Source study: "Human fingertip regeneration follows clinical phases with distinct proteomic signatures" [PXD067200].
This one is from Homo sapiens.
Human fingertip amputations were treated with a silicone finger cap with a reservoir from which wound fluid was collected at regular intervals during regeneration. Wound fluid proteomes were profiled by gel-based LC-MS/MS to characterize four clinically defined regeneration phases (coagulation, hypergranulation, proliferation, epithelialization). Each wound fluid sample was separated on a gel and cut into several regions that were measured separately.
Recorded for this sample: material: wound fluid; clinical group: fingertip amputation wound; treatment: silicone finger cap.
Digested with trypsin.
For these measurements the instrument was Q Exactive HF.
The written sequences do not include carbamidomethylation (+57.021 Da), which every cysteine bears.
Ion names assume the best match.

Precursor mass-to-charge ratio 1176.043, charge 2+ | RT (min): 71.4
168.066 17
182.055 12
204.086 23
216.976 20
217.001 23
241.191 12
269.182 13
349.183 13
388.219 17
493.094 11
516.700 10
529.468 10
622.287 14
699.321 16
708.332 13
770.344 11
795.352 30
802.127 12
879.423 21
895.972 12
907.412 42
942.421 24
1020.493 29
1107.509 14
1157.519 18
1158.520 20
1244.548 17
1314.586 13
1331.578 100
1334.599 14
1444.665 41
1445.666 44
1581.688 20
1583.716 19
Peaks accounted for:
y3 349.183
y7 708.332
y8 795.352
y9 942.421
y11 1157.519
y12 1244.548
y13 1331.578
y14 1444.665
b2 269.182
b6 699.321
b7 770.344
b8 907.412
b9 1020.493
a2 241.191
a8 879.423
y11 M+1 1158.520
y14 M+1 1445.666
Peptide call: [+42.0106]-LLEGEDAHLSSSQFSSGSQSSR
ID confidence: very likely, 85%
Modifications: acetylation on the N-terminus
Molecular formula: C96H151N29O40
Bonds covered: 11 of 21
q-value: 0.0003
Taxon: Homo sapiens